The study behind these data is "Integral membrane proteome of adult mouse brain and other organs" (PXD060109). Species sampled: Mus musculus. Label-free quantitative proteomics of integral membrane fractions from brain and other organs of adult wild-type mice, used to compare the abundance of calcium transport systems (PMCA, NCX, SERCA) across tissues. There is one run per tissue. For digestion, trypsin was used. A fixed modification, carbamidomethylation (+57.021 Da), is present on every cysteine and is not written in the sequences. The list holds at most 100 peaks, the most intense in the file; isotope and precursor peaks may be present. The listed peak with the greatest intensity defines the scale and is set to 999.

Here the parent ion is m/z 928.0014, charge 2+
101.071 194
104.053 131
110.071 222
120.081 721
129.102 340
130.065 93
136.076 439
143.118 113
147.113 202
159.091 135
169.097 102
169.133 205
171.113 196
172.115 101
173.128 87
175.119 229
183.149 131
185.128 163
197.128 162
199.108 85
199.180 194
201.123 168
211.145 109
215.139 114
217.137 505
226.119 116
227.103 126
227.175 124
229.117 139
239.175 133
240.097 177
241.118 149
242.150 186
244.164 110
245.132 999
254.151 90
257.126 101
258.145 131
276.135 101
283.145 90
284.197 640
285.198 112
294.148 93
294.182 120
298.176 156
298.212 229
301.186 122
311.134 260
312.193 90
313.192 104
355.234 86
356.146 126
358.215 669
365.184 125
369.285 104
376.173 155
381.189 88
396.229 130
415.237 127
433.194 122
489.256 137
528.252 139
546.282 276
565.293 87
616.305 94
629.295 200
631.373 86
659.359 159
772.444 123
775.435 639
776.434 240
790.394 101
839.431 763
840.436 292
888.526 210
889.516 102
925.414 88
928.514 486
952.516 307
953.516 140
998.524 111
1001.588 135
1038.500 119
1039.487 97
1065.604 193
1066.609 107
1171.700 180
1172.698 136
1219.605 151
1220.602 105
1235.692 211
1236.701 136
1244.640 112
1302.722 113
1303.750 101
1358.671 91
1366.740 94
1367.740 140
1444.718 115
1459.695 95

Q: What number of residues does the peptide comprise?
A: Length: 16 residues.

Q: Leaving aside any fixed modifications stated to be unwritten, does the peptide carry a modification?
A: Yes, the peptide bears oxidation on M15.

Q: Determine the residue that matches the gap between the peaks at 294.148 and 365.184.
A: The difference is 71.036, which corresponds to alanine (A), residue mass 71.037.

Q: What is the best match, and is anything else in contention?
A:
- MLLMMGLLLPLTYAM[+15.9949]K (confident, 99%)

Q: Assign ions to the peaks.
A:
147.11  y1 +K
294.15  y2 +M[+15.9949]
365.18  y3 +A
528.25  y4 +Y
629.30  y5 +T
839.43  y7 +PL
952.52  y8 +L
1065.60  y9 +L
1235.69  y11 +GL
1366.74  y12 +M
245.13  b2 +ML
358.22  b3 +L
489.26  b4 +M
790.39  b7 +MGL
129.10  y1-H2O
276.14  y2-H2O
301.19  y3-CH4SO
565.29  y5-CH4SO
775.44  y7-CH4SO
1171.70  y11-CH4SO
217.14  a2
284.20  int GLL
294.18  int PLT-H2O
312.19  int PLT
376.17  int LMM
415.24  int MGLL
433.19  int LMMG
104.05  imm M
136.08  imm Y
285.20  int GLL iso1
776.43  y7-CH4SO iso1
840.44  y7 iso1
953.52  y8 iso1
1066.61  y9 iso1
1172.70  y11-CH4SO iso1
1236.70  y11 iso1
1367.74  y12 iso1

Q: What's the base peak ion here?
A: The ion b2 gives the peak at m/z 245.132; it corresponds to the first 2 residues (ML), charge 1+.

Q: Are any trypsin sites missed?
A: Missed cleavages: none.